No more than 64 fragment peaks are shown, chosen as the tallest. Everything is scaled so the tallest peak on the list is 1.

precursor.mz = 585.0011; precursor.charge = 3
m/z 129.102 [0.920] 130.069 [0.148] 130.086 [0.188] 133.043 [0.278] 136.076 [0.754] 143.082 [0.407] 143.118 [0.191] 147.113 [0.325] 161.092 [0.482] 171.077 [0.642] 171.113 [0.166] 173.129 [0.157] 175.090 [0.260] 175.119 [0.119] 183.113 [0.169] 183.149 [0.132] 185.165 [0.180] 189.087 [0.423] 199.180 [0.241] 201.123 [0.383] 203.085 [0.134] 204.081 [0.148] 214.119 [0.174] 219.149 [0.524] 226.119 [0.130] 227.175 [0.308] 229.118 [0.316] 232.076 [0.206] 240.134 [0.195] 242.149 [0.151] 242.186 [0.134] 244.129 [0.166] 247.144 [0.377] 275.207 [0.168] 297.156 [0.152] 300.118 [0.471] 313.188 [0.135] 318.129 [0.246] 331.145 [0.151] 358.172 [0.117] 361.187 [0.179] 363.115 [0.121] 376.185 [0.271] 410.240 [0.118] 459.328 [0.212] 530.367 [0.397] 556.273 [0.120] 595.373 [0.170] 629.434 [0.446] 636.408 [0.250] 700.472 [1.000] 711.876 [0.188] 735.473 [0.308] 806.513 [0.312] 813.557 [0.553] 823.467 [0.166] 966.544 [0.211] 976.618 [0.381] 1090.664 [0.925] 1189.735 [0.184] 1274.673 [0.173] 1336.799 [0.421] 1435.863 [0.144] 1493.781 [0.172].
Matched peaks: 147.113 is y1 +K, 275.207 is y2 +K, 459.328 is y4 +AL, 530.367 is y5 +A, 629.434 is y6 +V, 700.472 is y7 +A, 813.557 is y8 +L, 976.618 is y9 +Y, 1090.664 is y10 +N, 1189.735 is y11 +V, 595.373 is y11^2+, 1336.799 is y12 +F, 1435.863 is y13 +V, 189.087 is b2 +ST, 318.129 is b3 +E, 129.102 is y1-H2O, 130.086 is y1-NH3, 171.077 is b2-H2O, 300.118 is b3-H2O, 161.092 is a2, 143.082 is int. AA, 143.118 is int. AV-CO, 171.113 is int. AV, 201.123 is int. EV-CO, 214.119 is int. VN, 219.149 is int. VF-CO, 229.118 is int. EV, 242.149 is int. AVA, 242.186 is int. LK, 247.144 is int. VF, 313.188 is int. AVAA, 361.187 is int. FVN, 376.185 is int. EVF, 136.076 is imm Y
Peptide call: STEVFVNYLAVAALKK
P(correct): 99%
Elemental formula: C82H133N19O23
Calculated monoisotopic mass: 1751.9822 Da
Backbone bonds with an ion: 13 of 15
Source protein: Chromatin accessibility complex protein 1 (NEMVEDRAFT_v1g239929, A7RQA2)
Protein positions: 45-60
Protein's organism: Nematostella vectensis
Neutral mass: 1751.981 Da

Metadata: Origin (species): Nematostella vectensis. The digestion used trypsin. The data come from Q Exactive. Fragment peaks have been charge-reduced to 1+ wherever their charge could be determined.